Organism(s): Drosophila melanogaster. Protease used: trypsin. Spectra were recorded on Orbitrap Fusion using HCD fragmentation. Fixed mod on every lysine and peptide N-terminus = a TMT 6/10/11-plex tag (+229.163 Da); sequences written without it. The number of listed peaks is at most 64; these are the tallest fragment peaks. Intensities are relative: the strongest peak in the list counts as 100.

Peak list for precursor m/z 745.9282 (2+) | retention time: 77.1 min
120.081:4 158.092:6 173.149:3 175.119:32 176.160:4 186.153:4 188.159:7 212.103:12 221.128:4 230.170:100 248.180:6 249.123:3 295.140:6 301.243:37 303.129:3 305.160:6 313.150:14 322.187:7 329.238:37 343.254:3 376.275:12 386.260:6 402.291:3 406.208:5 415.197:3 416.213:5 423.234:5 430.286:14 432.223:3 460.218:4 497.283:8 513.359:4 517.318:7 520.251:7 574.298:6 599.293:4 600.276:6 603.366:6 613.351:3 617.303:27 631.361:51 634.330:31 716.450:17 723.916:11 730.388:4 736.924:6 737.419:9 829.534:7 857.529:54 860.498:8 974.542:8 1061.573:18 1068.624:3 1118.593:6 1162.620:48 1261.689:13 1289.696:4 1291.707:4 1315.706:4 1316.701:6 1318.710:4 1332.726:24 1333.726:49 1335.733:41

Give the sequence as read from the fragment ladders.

Precursor at m/z 745.9282 and 2+, hence neutral mass 1489.842 Da.

y series, read from the C-terminus, starting from water plus a proton (19.018):
y1 175.119: +156.101 = R
y2 322.187: +147.068 = F
y3 423.234: +101.047 = T
y5 634.330: +211.096 = maybe N + P; order not shown
y7 860.498: +226.168 = a gap consistent with L/I + L/I
y8 974.542: +114.044 = N
y9 1061.573: +87.031 = S
y10 1162.620: +101.047 = T
Gap from the last y ion to MH+: 328.23 = V with the terminal +229.16

Start at 1.007 (a proton) and follow the b series from the N-terminus:
b1 329.238: +328.231 = V with the terminal +229.16
b2 430.286: +101.048 = T
b3 517.318: +87.032 = S
b4 631.361: +114.043 = N
b6 857.529: +226.168 = a gap consistent with L/I + L/I
b8 1068.624: +211.095 = maybe N + P; order not shown
(MH+ - H2O) less the final b ion: 404.21 = a stretch of undetermined residues

These singly charged ions give only part of the sequence: VTSN{226.168}{211.095}TFR.

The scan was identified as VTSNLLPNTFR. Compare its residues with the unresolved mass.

Gap 226.168 -> LL (226.168)
Gap 211.095 -> PN (211.096)
The whole peptide comes to 1489.846 Da, against 1489.842 measured.

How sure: confident, 99%
Fragment ions: 120.081 (imm F), 158.092 (y1-NH3), 175.119 (y1), 212.103 (int PN), 221.128 (int TF-CO), 230.170 (intact tag), 249.123 (int TF), 295.140 (int PNT-H2O), 301.243 (a1), 303.129 (int TSN), 305.160 (y2-NH3), 313.150 (int PNT), 322.187 (y2), 329.238 (b1), 402.291 (a2), 406.208 (y3-NH3), 416.213 (int TSNL), 423.234 (y3), 430.286 (b2), 460.218 (int PNTF), 517.318 (b3), 520.251 (y4-NH3), 603.366 (a4), 613.351 (b4-H2O), 617.303 (y5-NH3), 631.361 (b4), 634.330 (y5), 730.388 (y6-NH3), 736.924 (prec-H2O(2+)), 737.419 (prec-NH3(2+)), 829.534 (a6), 857.529 (b6), 860.498 (y7), 974.542 (y8), 1061.573 (y9), 1068.624 (b8), 1162.620 (y10)